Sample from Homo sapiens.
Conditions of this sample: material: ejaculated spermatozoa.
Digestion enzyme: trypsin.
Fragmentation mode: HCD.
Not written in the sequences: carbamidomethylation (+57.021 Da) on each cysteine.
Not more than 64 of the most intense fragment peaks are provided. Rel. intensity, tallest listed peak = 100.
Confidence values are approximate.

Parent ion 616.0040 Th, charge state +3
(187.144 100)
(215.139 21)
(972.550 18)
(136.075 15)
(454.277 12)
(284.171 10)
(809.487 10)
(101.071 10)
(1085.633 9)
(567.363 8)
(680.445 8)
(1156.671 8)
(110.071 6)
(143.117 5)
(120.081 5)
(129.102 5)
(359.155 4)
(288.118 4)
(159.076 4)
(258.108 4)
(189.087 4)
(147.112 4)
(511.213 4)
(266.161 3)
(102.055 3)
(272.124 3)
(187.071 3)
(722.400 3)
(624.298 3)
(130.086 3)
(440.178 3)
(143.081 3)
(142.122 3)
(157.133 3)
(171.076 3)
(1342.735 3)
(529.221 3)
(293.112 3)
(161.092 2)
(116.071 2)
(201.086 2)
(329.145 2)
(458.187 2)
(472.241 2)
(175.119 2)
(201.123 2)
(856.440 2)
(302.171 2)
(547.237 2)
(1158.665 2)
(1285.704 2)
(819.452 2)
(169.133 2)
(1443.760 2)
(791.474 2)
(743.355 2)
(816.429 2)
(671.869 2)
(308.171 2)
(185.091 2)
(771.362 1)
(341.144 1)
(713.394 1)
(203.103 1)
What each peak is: {"147.112": "y1", "284.171": "y2", "454.277": "y4", "567.363": "y5", "680.445": "y6", "809.487": "y7", "972.550": "y8", "1085.633": "y9", "1156.671": "y10", "1285.704": "y11", "1342.735": "y12", "671.869": "y12 2+", "722.400": "y13 2+", "816.429": "y15 2+", "215.139": "b2", "302.171": "b3", "129.102": "y1-H2O", "130.086": "y1-NH3", "266.161": "y2-H2O", "791.474": "y7-H2O", "713.394": "y13-H2O 2+", "743.355": "b8-H2O", "856.440": "b9-H2O", "187.144": "a2", "159.076": "internal TG", "161.092": "internal ST-CO", "171.076": "internal ST-H2O", "185.091": "internal TT-H2O", "187.071": "internal GE", "189.087": "internal ST", "201.086": "internal EA", "201.123": "internal LS", "203.103": "internal TT", "258.108": "internal GEA", "288.118": "internal TGE", "293.112": "internal YE", "308.171": "internal GLH", "359.155": "internal TGEA", "102.055": "imm E", "110.071": "imm H", "136.075": "imm Y"}
Top candidate: TLSTTGEALYEILGLHK
Estimated probability: 99%
Modified residues: none
Monoisotopic mass: 1844.9884 Da
Precursor error: +1.0 ppm
Explained intensity: 82%
Cleavages seen: 14 of 16
Stretches of unproven order: T1-L2, G14-L15